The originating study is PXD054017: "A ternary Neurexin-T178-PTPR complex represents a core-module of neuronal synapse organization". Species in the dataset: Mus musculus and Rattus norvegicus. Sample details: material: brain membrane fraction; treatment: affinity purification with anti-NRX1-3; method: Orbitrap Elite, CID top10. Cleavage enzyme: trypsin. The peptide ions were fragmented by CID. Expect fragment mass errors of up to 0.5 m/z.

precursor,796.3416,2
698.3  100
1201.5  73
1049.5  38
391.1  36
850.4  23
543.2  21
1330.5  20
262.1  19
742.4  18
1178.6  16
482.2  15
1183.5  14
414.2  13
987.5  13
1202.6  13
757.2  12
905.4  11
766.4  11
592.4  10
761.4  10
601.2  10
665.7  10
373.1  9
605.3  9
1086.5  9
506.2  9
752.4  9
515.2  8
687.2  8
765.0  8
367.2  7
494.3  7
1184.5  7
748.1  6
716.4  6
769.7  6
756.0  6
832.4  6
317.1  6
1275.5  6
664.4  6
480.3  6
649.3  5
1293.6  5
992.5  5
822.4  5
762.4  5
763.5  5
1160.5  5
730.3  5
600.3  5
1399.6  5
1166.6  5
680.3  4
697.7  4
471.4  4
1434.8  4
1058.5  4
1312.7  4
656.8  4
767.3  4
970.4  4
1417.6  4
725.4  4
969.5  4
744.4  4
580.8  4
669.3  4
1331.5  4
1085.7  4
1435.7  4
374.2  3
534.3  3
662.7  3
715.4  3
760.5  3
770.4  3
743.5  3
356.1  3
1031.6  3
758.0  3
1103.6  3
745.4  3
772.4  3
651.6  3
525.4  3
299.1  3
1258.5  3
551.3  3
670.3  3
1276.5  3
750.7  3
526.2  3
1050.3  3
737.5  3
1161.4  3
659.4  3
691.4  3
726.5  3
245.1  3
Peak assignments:
y2	262.1
y3	391.1
y4	506.2
y5	605.3
y6	742.4
y7	905.4
y8	992.5
y9	1049.5
y10	1178.6
y11	1293.6
b2	299.1
b3	414.2
b4	543.2
b5	600.3
b6	687.2
b7	850.4
b8	987.5
b9	1086.5
b10	1201.5
b10^2	601.2
b11	1330.5
b11^2	665.7
b12	1417.6
y3-H2O	373.1
y9-H2O	1031.6
y10-H2O	1160.5
y11-H2O	1275.5
b6-H2O	669.3
b7-H2O	832.4
b8-NH3	970.4
b10-H2O	1183.5
b12-H2O	1399.6
a4	515.2
a7	822.4
y6 M+1	743.5
y9 M+1	1050.3
b10 M+1	1202.6
b11 M+1	1331.5
Best match: (+27.99)-NRDEGSYHVDESR
P(correct): 85%
Mods: formylation on the N-terminus | Molecular formula: C63H94N22O27 | Mass error: +1.7 ppm | Matched intensity: 54% | Cleavages seen: 11 of 12 | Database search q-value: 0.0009 | Neutral mass: 1590.669 Da | Order not shown by the fragments: N1-R2